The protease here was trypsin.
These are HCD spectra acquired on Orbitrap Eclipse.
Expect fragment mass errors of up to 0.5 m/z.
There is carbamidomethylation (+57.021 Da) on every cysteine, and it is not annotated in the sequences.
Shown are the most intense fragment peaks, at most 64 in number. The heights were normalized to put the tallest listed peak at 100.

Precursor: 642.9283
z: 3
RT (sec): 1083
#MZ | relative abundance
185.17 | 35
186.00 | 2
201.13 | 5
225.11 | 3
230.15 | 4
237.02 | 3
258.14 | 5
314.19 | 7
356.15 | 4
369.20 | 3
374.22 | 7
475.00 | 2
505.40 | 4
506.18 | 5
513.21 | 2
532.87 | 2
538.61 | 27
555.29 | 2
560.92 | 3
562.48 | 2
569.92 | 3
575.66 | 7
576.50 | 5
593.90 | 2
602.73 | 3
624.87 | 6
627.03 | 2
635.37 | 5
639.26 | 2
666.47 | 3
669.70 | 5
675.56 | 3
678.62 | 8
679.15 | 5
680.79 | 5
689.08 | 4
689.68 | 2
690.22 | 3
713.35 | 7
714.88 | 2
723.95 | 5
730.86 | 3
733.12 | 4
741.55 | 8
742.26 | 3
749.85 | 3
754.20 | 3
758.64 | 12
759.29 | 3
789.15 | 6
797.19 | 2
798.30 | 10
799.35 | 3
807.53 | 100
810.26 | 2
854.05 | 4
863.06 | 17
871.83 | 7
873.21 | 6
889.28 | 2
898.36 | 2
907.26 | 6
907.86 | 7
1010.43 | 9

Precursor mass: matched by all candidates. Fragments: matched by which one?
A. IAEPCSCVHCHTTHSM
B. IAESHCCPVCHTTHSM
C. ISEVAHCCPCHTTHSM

Answer A: IAEPCSCVHCHTTHSM. Looking at matched b and y ions, we get 18 for A, 13 for B and 12 for C.

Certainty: near certain, 99%
Explained peaks: b2 185.17 | b3 314.19 | y3-H2O 356.15 | y3 374.22 | y13+++ 538.61 | y9++ 555.29 | y10++ 635.37 | y11++ 678.62 | y6 713.35 | y12++ 758.64 | y13-H2O++ 798.30 | y13++ 807.53 | y14-H2O++ 863.06 | y14++ 871.83 | y8 1010.43